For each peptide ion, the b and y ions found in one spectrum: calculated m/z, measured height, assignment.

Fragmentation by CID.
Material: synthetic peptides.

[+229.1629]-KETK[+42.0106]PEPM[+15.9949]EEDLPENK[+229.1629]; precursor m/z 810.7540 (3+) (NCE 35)
358.7107 / 90 <y4^2+>
376.2757 / 50 <y1>
415.2527 / 20 <y5^2+>
487.3078 / 30 <b2>
490.3187 / 40 <y2>
492.7818 / 30 <b6^2+>
588.3555 / 20 <b3>
601.8087 / 20 <y8^2+>
614.8259 / 20 <b8^2+>
619.3613 / 40 <y3>
679.3472 / 60 <b9^2+>
716.4140 / 830 <y4>
723.8528 / 610 <y10^2+>
743.8685 / 130 <b10^2+>
758.4610 / 390 <b4>
801.3820 / 40 <b11^2+>
829.4981 / 80 <y5>
836.9005 / 540 <y12^2+>
857.9240 / 1000 <b12^2+>
906.4504 / 20 <b13^2+>
921.9532 / 20 <y13^2+>
944.5250 / 70 <y6>
970.9717 / 40 <b14^2+>
972.4771 / 20 <y14^2+>
984.5563 / 310 <b6>
1027.9932 / 20 <b15^2+>
1073.5676 / 40 <y7>
1202.6102 / 20 <y8>
1446.6984 / 40 <y10>
1714.8407 / 20 <b12>

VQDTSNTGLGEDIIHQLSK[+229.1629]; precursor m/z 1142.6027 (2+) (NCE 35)
343.1612 / 40 <b3>
376.2757 / 230 <y1>
444.2089 / 20 <b4>
463.3078 / 130 <y2>
531.2409 / 20 <b5>
576.3918 / 680 <y3>
645.2839 / 10 <b6>
656.3771 / 30 <y9^2+>
684.8879 / 90 <y10^2+>
704.4504 / 220 <y4>
741.4299 / 40 <y11^2+>
746.3315 / 20 <b7>
769.9406 / 1000 <y12^2+>
803.3530 / 90 <b8>
820.4645 / 140 <y13^2+>
841.5093 / 480 <y5>
854.9105 / 50 <b16^2+>
877.4859 / 30 <y14^2+>
911.4525 / 40 <b17^2+>
916.4371 / 160 <b9>
921.0020 / 60 <y15^2+>
954.5934 / 700 <y6>
971.5258 / 50 <y16^2+>
973.4585 / 60 <b10>
1029.0393 / 70 <y17^2+>
1067.6775 / 250 <y7>
1093.0685 / 410 <y18^2+>
1102.5011 / 90 <b11>
1182.7043 / 130 <y8>
1217.5281 / 20 <b12>
1311.7469 / 60 <y9>
1330.6121 / 30 <b13>
1368.7684 / 170 <y10>
1443.6962 / 10 <b14>
1481.8525 / 40 <y11>
1538.8740 / 70 <y12>
1580.7551 / 60 <b15>
1708.8137 / 410 <b16>
1821.8977 / 40 <b17>
1908.9298 / 110 <b18>
1942.0443 / 20 <y16>

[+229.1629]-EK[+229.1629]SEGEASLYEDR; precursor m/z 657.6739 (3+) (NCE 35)
290.1459 / 350 <y2>
291.6295 / 30 <y4^2+>
358.7390 / 100 <b2^2+>
402.2550 / 80 <b3^2+>
419.1885 / 30 <y3>
466.7763 / 390 <b4^2+>
495.2870 / 50 <b5^2+>
559.8083 / 430 <b6^2+>
582.2518 / 70 <y4>
595.3269 / 230 <b7^2+>
628.2755 / 10 <y11^2+>
638.8429 / 480 <b8^2+>
695.3359 / 540 <y5>
776.9166 / 470 <b10^2+>
782.3679 / 70 <y6>
806.9044 / 130 <y12^2+>
841.4379 / 720 <b11^2+>
853.4050 / 130 <y7>
898.9514 / 1000 <b12^2+>
932.5453 / 30 <b4>
982.4476 / 20 <y8>
1039.4691 / 170 <y9>
1118.6094 / 20 <b6>
1168.5117 / 20 <y10>
1189.6465 / 20 <b7>
1255.5437 / 30 <y11>
1276.6785 / 10 <b8>
1389.7626 / 10 <b9>

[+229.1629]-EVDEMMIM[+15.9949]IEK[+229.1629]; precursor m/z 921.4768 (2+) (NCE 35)
359.2128 / 167 <b1>
376.2757 / 333 <y1>
505.3183 / 167 <y2>
573.3082 / 1000 <b3>
618.4024 / 167 <y3>
702.3508 / 500 <b4>
765.4378 / 167 <y4>
833.3912 / 333 <b5>
964.4317 / 333 <b6>
1077.5157 / 500 <b7>
1269.6454 / 333 <y8>

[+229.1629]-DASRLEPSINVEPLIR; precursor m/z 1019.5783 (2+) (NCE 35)
345.1971 / 10 <b1>
498.3398 / 210 <y4>
656.8566 / 20 <b10^2+>
659.3674 / 30 <b4>
706.3907 / 10 <b11^2+>
726.4509 / 10 <y6>
770.9120 / 40 <b12^2+>
772.4515 / 20 <b5>
819.4385 / 30 <b13^2+>
840.4938 / 10 <y7>
847.4834 / 1000 <y15^2+>
875.9805 / 40 <b14^2+>
901.4941 / 160 <b6>
932.5225 / 60 <b15^2+>
953.5778 / 10 <y8>
998.5468 / 60 <b7>
1137.6626 / 290 <y10>
1198.6630 / 10 <b9>
1266.7052 / 30 <y11>
1379.7893 / 40 <y12>
1411.7743 / 20 <b11>
1540.8169 / 270 <b12>
1693.9596 / 10 <y15>
1864.0377 / 50 <b15>

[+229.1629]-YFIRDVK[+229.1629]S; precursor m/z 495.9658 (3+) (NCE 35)
281.6917 / 20 <y3^2+>
393.2336 / 40 <b1>
405.2472 / 80 <b4^2+>
417.2558 / 10 <y5^2+>
463.3078 / 350 <y2>
473.7978 / 120 <y6^2+>
512.2949 / 20 <b6^2+>
540.3019 / 100 <b2>
547.3320 / 60 <y7^2+>
562.3762 / 90 <y3>
653.3860 / 80 <b3>
677.4031 / 120 <y4>
690.9238 / 1000 <b7^2+>

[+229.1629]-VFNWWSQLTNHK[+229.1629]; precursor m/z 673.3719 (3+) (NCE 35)
257.1710 / 150 <y2^2+>
314.1924 / 100 <y3^2+>
329.2386 / 120 <b1>
364.7163 / 120 <y4^2+>
376.2757 / 740 <y1>
421.2583 / 140 <y5^2+>
476.3070 / 170 <b2>
485.2876 / 40 <y6^2+>
513.3347 / 660 <y2>
528.8036 / 180 <y7^2+>
590.3500 / 320 <b3>
621.8433 / 110 <y8^2+>
627.3776 / 630 <y3>
714.8829 / 70 <y9^2+>
728.4252 / 790 <y4>
771.9044 / 50 <y10^2+>
776.4293 / 1000 <b4>
821.9200 / 380 <b11^2+>
841.5093 / 250 <y5>
845.4386 / 200 <y11^2+>
962.5086 / 400 <b5>
969.5679 / 90 <y6>
1049.5406 / 200 <b6>
1056.6000 / 140 <y7>
1177.5992 / 260 <b7>
1242.6792 / 20 <y8>
1290.6832 / 100 <b8>
1391.7310 / 60 <b9>
1505.7739 / 60 <b10>

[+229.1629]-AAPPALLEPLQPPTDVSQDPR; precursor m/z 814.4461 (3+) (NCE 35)
272.1717 / 110 <y2>
372.2444 / 20 <b2>
387.1987 / 30 <y3>
469.2972 / 10 <b3>
515.2573 / 20 <y4>
556.2725 / 350 <y10^2+>
566.3500 / 10 <b4>
602.2892 / 160 <y5>
620.3018 / 50 <y11^2+>
637.3871 / 60 <b5>
676.8439 / 130 <y12^2+>
701.3577 / 70 <y6>
725.3702 / 730 <y13^2+>
750.4711 / 150 <b6>
789.8915 / 50 <y14^2+>
846.4336 / 20 <y15^2+>
863.5552 / 120 <b7>
917.4323 / 10 <y8>
987.0206 / 10 <y18^2+>
992.5978 / 1000 <b8>
1014.4850 / 40 <y9>
1089.6505 / 40 <b9>
1111.5378 / 880 <y10>
1202.7346 / 30 <b10>
1239.5964 / 20 <y11>
1330.7932 / 260 <b11>
1352.6804 / 20 <y12>
1449.7333 / 60 <y13>

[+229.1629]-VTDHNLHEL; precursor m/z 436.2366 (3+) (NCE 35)
132.1019 / 12 <y1>
261.1445 / 23 <y2>
341.6897 / 256 <b4^2+>
381.6983 / 221 <y6^2+>
398.7112 / 1000 <b5^2+>
455.2532 / 105 <b6^2+>
511.2875 / 116 <y4>
523.7827 / 558 <b7^2+>
545.3132 / 279 <b3>
588.3040 / 337 <b8^2+>
625.3304 / 105 <y5>
909.4991 / 47 <b6>

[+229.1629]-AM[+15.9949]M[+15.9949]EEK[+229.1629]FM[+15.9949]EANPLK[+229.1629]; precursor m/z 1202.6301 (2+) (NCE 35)
376.2757 / 364 <y1>
586.4125 / 1000 <y3>
700.4555 / 364 <y4>
771.4926 / 455 <y5>
853.3633 / 182 <b5>
900.5352 / 91 <y6>
909.9275 / 182 <b11^2+>
1014.9958 / 182 <b13^2+>
1551.8969 / 182 <y9>
1633.7676 / 182 <b9>
1680.9395 / 91 <y10>
1818.8477 / 545 <b11>

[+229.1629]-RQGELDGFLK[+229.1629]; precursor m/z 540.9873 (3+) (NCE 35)
350.7006 / 40 <b4^2+>
376.2757 / 40 <y1>
407.2426 / 30 <b5^2+>
464.7561 / 1000 <b6^2+>
489.3598 / 30 <y2>
493.2668 / 10 <b7^2+>
525.8053 / 10 <y7^2+>
566.8011 / 10 <b8^2+>
636.4282 / 10 <y3>
693.4497 / 360 <y4>
700.3940 / 10 <b4>
808.4766 / 10 <y5>